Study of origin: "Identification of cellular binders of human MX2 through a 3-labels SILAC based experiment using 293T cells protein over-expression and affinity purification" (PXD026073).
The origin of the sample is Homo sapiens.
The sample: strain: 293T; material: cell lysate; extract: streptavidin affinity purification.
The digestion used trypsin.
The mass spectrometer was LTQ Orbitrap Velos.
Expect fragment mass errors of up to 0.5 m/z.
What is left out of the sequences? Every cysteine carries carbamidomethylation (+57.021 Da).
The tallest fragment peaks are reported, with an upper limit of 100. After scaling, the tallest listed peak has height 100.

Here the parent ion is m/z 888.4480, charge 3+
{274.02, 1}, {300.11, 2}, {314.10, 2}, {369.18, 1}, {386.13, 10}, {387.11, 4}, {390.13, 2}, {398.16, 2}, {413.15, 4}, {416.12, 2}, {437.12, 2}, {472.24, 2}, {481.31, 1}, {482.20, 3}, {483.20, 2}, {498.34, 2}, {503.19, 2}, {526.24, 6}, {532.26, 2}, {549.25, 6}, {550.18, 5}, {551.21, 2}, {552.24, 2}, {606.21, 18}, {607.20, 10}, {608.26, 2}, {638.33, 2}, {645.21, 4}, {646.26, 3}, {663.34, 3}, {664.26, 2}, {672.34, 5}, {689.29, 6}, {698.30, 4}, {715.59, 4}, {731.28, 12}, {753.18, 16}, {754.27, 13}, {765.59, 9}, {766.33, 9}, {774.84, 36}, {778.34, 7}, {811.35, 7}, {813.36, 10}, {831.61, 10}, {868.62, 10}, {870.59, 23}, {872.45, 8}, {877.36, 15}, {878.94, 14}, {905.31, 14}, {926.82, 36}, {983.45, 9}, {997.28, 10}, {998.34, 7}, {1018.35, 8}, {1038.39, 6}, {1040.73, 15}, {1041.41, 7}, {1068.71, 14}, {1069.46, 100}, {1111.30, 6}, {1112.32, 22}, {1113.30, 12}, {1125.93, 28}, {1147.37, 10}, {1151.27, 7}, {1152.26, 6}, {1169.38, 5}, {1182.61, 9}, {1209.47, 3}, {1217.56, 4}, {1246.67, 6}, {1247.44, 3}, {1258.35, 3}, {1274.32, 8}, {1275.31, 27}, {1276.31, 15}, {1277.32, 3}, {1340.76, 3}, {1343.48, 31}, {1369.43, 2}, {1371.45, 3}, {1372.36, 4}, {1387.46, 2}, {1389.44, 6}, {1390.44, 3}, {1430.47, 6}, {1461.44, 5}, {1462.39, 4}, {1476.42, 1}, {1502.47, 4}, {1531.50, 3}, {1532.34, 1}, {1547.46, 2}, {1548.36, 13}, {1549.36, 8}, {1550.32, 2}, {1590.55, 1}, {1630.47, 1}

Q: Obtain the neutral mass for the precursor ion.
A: 2662.322 Da, from (m/z − 1.00728) × 3.

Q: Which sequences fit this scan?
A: AVELLGDIVQNCSLEDSQIEK[+8.0142]ER[+10.0083]
Estimated confidence: 0.99

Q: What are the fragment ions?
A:
813.36,y13 2+
877.36,y14 2+
926.82,y15 2+
983.45,y16 2+
1069.46,y18 2+
1125.93,y19 2+
1182.61,y20 2+
300.11,b3
413.15,b4
526.24,b5
698.30,b7
811.35,b8
1038.39,b10
878.94,b16 2+
1246.67,y10-H2O
868.62,y14-H2O 2+

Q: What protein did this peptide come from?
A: Cytochrome b-c1 complex subunit 1, mitochondrial (UQCRC1, P31930), residues 143 to 165.